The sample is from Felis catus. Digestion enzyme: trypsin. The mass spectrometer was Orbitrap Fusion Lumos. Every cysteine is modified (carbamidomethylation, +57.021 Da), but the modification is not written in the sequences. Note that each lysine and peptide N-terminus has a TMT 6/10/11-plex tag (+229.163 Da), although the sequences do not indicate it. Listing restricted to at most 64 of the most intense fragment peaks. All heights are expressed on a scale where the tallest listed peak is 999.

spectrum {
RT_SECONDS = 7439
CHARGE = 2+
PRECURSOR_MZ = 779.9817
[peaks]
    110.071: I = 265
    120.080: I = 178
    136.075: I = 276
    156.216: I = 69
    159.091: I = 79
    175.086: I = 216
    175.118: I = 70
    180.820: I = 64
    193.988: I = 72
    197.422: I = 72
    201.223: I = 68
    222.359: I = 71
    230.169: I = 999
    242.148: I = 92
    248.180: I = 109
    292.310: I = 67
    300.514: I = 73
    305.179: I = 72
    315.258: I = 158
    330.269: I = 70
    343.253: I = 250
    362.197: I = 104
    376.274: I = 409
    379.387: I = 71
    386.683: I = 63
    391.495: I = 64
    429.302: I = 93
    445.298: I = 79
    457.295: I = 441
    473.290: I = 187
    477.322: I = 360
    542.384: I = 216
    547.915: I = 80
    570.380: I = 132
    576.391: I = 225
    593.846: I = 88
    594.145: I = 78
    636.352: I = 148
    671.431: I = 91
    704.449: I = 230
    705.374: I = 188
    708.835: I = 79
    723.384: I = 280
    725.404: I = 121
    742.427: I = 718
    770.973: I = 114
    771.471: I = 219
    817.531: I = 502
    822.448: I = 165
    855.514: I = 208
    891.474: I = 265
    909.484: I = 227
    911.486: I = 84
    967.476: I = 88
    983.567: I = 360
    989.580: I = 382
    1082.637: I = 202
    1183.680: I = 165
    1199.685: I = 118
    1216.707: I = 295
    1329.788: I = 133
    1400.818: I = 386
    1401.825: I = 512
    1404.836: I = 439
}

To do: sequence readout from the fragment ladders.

The uncharged mass of the precursor at m/z 779.9817 (2+) is 1557.949 Da.

Reading from the C-terminal end, the y series starts at water plus a proton (19.018):
y1 376.274: +357.256 = K(+229.16)
y2 477.322: +101.048 = T
y3 576.391: +99.069 = V
y4 704.449: +128.058 = Q
y5 817.531: +113.082 = L/I
y7 989.580: +172.049 = a gap that may be D + G (this step gives no order)
y9 1216.707: +227.127 = a gap that may be A + R, or L/I + N, or Q + V (this step gives no order)
MH+ - last y ion: 342.25 = L/I with the terminal +229.16

The b series is read from the N-terminus and starts from a proton (1.007):
b1 343.253: +342.246 = L/I with the terminal +229.16
b2 457.295: +114.042 = N
b3 570.380: +113.085 = L/I
b5 742.427: +172.047 = a gap that may be D + G (this step gives no order)
b6 855.514: +113.087 = L/I
b7 983.567: +128.053 = Q
b8 1082.637: +99.070 = V
b9 1183.680: +101.043 = T
From the final b ion to the full peptide (MH+, water subtracted): 357.27 = K(+229.16)

Partial sequence: LNL<172.047>LQVTK. Read L as L or I.

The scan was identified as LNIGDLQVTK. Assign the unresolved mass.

GD accounts for the 172.047 gap (calc. 172.048).
Whole peptide: calculated 1557.950 Da, measured 1557.949.

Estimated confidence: high
Fragment assignments:
- cleaved tag, 230.169
- b(5), 742.427
- y(5), 817.531
- b(2), 457.295
- y(1), 376.274
- y(7), 989.580
- b(7), 983.567
- y(2), 477.322
- y(9), 1216.707
- b(1), 343.253
- y(4), 704.449
- y(3), 576.391
- prec-NH3^2, 771.471
- a(3), 542.384
- b(6), 855.514
- b(8), 1082.637
- b(9), 1183.680
- a(1), 315.258
- b(3), 570.380
- b(5)-NH3, 725.404
- y(9)-NH3, 1199.685
- prec-H2O^2, 770.973
- a(2), 429.302
- LQ internal, 242.148